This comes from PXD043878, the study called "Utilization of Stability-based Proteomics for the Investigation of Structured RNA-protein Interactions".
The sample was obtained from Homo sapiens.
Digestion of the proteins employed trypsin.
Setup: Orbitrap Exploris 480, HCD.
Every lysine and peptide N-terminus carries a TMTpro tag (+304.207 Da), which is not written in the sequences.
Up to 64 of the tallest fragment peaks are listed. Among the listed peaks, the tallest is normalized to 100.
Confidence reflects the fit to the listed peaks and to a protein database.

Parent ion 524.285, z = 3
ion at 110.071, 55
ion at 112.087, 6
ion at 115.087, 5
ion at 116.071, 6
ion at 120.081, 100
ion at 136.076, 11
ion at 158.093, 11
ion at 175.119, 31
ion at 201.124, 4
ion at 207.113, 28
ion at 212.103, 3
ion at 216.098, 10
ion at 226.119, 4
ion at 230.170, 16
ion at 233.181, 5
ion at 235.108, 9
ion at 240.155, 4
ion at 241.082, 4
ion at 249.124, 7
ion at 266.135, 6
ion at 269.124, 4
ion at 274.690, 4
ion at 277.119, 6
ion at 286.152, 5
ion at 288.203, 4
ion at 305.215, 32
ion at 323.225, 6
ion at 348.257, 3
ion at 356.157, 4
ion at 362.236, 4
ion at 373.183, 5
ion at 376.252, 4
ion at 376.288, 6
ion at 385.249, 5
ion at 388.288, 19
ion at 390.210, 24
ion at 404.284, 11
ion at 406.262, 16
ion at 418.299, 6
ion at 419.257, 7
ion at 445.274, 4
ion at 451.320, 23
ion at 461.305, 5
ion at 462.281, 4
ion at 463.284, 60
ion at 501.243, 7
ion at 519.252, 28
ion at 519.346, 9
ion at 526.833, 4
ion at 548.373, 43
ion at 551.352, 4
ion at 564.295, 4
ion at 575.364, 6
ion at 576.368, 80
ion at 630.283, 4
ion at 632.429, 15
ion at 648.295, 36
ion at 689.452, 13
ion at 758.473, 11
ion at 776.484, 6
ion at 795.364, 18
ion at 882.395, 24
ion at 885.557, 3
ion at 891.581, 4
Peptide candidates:
1. TGLLSFEESQR | 99%
Calculated monoisotopic mass: 1569.8323 Da; Cleavages seen: 9 of 10; Source protein: Large subunit GTPase 1 homolog (LSG1, Q9H089); Position in protein: 89-99; Precursor neutral mass: 1569.833 Da; Order not shown by the fragments: S9-Q10
Ion assignments: imm(R-NH3) 112.09, imm(F) 120.08, y1-NH3 158.09, y1 175.12, int LS 201.12, int SF-CO 207.11, int SQ 216.10, int SF 235.11, int FE-CO 249.12, int FE 277.12, y2-NH3 286.15, intact tag 305.22, y3-NH3 373.18, y3 390.21, b1 406.26, b2-H2O 445.27, b2 463.28, y4-H2O 501.24, y4 519.25, a3 548.37, b3 576.37, y5-H2O 630.28, y5 648.30, b4 689.45, b5-H2O 758.47, b5 776.48, y6 795.36, y7 882.40